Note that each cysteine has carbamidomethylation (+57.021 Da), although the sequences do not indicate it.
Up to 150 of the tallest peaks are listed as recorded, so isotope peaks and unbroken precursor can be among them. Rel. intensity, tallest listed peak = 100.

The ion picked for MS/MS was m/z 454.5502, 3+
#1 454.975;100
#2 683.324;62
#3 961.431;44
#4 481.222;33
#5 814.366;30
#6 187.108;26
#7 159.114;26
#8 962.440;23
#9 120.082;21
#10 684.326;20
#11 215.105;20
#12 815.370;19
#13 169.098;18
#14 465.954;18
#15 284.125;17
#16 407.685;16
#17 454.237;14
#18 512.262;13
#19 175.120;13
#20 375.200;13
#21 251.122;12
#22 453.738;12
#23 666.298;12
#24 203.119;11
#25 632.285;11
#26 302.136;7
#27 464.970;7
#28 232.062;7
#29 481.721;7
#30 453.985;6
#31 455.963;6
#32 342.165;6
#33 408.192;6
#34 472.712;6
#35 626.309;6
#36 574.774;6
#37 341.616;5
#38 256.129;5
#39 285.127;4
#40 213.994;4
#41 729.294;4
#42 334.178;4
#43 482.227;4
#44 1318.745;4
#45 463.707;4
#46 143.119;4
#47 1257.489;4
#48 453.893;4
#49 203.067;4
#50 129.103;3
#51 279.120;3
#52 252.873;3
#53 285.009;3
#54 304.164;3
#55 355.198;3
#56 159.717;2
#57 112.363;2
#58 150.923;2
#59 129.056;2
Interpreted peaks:
mz,ion
120.082,imm(F)
175.120,y1
187.108,a2
203.067,internal DS
215.105,b2
251.122,internal FM-CO
279.120,internal FM
284.125,b3-H2O
285.127,b3-H2O isotope
302.136,b3
304.164,y2
334.178,internal SVF
342.165,y6(2+)
375.200,y3
407.685,y7(2+)
472.712,y8-NH3(2+)
481.222,y8(2+)
481.721,y8(2+) isotope
482.227,y8(2+) 2nd isotope
512.262,y4
626.309,y5
666.298,y6-NH3
683.324,y6
684.326,y6 isotope
814.366,y7
815.370,y7 isotope
961.431,y8
962.440,y8 isotope
Interpretation: VDSVFMGNHAER
Reliability: 99%
Calculated mass: 1360.6194 Da; Mass error: +6.9 ppm; Cleavages seen: 10 of 11; Source protein: Protein-glutamine gamma-glutamyltransferase E (TGM3, Q08188); Protein positions: 141-152; Organism: Homo sapiens; Neutral mass: 1360.629 Da; Order taken from the database: V1-D2

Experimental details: The sample originates from Homo sapiens. Spectra were acquired by HCD fragmentation.